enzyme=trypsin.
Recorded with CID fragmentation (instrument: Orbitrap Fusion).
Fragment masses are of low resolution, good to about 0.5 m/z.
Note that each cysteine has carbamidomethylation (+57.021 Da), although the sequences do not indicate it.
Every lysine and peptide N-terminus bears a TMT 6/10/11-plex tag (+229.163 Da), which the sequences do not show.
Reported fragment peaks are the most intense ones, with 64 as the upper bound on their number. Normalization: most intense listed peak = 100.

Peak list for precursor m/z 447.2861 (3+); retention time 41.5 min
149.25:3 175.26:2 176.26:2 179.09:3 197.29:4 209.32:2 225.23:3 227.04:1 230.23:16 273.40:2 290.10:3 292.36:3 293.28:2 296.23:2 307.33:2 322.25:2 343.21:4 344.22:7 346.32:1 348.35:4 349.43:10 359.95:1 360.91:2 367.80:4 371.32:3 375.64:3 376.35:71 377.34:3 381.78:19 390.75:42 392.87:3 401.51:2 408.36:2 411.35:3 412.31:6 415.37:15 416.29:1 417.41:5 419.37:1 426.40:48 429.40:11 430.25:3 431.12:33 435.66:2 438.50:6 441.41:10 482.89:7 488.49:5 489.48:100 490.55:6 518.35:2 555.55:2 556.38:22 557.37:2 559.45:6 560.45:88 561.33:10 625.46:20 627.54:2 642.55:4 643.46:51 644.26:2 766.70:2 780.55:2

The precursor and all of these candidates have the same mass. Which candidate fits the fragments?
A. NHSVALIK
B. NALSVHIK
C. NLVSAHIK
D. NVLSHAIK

Answer: D (NVLSHAIK). In terms of matched b and y ions, the counts are 6 for A, 6 for B, 9 for C and 12 for D.

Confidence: 99%
Ions assigned: {"322.25": "b4^2+", "344.22": "b1", "349.43": "y4^2+", "376.35": "y1", "377.34": "y1 13C", "381.78": "b5-18^2+", "390.75": "b5^2+", "392.87": "y5^2+", "415.37": "a2", "426.40": "b6^2+", "441.41": "precursor-18^3+", "482.89": "b7^2+", "489.48": "y2", "490.55": "y2 13C", "556.38": "b3", "557.37": "b3 13C", "560.45": "y3", "561.33": "y3 13C", "625.46": "b4-18", "643.46": "b4", "780.55": "b5"}